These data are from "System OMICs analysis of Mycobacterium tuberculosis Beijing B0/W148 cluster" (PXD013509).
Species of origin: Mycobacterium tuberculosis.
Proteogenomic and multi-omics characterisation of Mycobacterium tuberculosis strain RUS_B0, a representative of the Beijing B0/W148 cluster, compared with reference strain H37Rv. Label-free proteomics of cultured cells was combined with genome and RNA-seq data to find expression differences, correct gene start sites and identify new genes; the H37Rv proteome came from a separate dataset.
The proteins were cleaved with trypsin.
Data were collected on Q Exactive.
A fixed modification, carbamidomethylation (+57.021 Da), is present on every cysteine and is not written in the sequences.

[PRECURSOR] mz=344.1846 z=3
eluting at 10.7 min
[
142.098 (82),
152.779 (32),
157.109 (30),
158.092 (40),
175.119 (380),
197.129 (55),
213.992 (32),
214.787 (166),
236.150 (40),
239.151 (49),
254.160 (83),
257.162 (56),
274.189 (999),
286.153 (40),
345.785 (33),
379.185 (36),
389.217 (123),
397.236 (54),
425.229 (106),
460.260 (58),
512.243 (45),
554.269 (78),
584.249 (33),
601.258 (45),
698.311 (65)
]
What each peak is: y(1) +R (175.119), y(2) +V (274.189), y(3) +D (389.217), y(4) +A (460.260), b(2)++ +RR (157.109), b(4)++ +EE (286.153), b(6)++ +AD (379.185), y(1)-NH3 (158.092), y(2)-NH3 (257.162), b(3)-NH3 (425.229), b(4)-NH3 (554.269)
Best hit: RREEADVR
Estimated confidence: confident
Other candidates: n/a
Elemental formula: C40H71N17O15
Error: +0.4 ppm
Bond coverage: 5 of 7
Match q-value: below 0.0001
Species: Mycobacterium tuberculosis
Precursor neutral mass: 1029.532 Da
Residues whose order the peaks leave open: none